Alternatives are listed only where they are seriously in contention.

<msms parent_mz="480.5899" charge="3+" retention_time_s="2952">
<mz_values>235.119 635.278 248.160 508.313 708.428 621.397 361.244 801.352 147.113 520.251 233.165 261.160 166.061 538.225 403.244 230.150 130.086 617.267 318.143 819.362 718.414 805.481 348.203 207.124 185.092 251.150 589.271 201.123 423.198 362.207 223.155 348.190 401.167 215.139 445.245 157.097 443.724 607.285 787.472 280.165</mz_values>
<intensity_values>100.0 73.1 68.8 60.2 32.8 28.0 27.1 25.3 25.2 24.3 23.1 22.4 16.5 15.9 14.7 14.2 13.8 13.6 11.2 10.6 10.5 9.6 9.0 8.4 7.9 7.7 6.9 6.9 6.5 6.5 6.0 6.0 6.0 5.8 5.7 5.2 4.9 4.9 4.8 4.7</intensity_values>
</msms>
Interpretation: PHIGDDPSIFITK (high)
Molecular formula: C66H102N16O20 | Precursor mass error: +1.6 ppm | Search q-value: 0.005 | Measured neutral mass: 1438.748 Da | Specificity: one end was not made by the enzyme
Fragment assignments: 130.086 = y1-NH3 | 147.113 = y1 | 157.097 = internal PS-CO | 185.092 = internal PS | 201.123 = internal SI | 207.124 = a2 | 215.139 = internal IT | 223.155 = internal HI-CO | 230.150 = y2-H2O | 233.165 = internal IF-CO | 235.119 = b2 | 248.160 = y2 | 251.150 = internal HI | 261.160 = internal IF | 318.143 = b6(2+) | 348.190 = internal SIF | 348.203 = b3 | 361.244 = y3 | 362.207 = internal FIT | 401.167 = internal IGDD | 403.244 = y7(2+) | 423.198 = internal HIGD | 445.245 = internal PSIF | 508.313 = y4 | 520.251 = b5 | 607.285 = a6 | 617.267 = b6-H2O | 621.397 = y5 | 635.278 = b6 | 708.428 = y6 | 787.472 = y7-H2O | 801.352 = b8-H2O | 805.481 = y7 | 819.362 = b8

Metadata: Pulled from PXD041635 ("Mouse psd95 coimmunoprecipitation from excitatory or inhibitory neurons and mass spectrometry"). The sample was taken from Mus musculus. The study identifies PSD95-associated proteins in excitatory versus inhibitory neurons of mouse brain. A Cre-dependent PSD95-GFP knock-in was expressed in CaMKII-positive excitatory or vGAT-positive inhibitory neurons, and PSD95 complexes were pulled down with a GFP nanobody for proteomic analysis. Experimental condition: genotype: PSD95-GFP knock-in, Cre in CaMKII excitatory neurons; neuron type: excitatory; extract: GFP nanobody pull-down of PSD95 complexes. The protease here was trypsin. For these measurements the instrument was LTQ and fragmentation was done by HCD.